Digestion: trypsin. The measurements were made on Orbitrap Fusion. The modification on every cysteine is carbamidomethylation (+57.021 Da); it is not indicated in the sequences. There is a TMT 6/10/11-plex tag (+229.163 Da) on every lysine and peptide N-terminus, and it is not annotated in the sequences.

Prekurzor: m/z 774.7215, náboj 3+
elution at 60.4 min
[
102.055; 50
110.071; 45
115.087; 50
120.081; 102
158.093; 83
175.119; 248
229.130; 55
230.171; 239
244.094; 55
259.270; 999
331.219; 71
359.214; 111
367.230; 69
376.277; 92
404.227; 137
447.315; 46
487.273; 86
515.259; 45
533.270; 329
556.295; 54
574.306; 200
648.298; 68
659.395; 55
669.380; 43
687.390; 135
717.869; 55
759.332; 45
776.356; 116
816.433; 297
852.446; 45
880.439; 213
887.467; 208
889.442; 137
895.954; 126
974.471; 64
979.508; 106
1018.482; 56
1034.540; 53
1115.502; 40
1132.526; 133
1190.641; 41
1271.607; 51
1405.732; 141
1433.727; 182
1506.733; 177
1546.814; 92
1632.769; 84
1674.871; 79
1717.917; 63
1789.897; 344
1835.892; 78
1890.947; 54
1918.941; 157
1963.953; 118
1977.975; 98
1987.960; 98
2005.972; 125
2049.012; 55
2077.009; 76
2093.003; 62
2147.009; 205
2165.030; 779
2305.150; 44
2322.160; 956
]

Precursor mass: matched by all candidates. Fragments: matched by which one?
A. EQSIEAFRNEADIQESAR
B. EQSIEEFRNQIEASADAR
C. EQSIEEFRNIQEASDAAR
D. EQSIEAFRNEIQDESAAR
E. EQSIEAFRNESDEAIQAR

Pick D, EQSIEAFRNEIQDESAAR.

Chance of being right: 99%
Marked peaks:
- 102.055: imm. E
- 120.081: imm. F
- 158.093: y1-NH3
- 175.119: y1
- 229.130: y2-NH3
- 230.171: whole tag
- 244.094: internal-NE
- 331.219: a1
- 359.214: b1
- 404.227: y4
- 487.273: b2
- 515.259: y5-H2O
- 533.270: y5
- 556.295: b3-H2O
- 574.306: b3
- 648.298: y6
- 659.395: a4
- 669.380: b4-H2O
- 687.390: b4
- 759.332: y7-NH3
- 776.356: y7
- 816.433: b5
- 887.467: b6
- 889.442: y8
- 1018.482: y9
- 1034.540: b7
- 1115.502: y10-NH3
- 1132.526: y10
- 1190.641: b8
- 1271.607: y11-NH3
- 1405.732: a10
- 1433.727: b10
- 1506.733: y13
- 1546.814: b11
- 1674.871: b12
- 1789.897: b13
- 1835.892: y16
- 1890.947: a14
- 1918.941: b14
- 1963.953: y17
- 1977.975: a15
- 1987.960: b15-H2O
- 2005.972: b15
- 2049.012: a16
- 2077.009: b16
- 2322.160: parent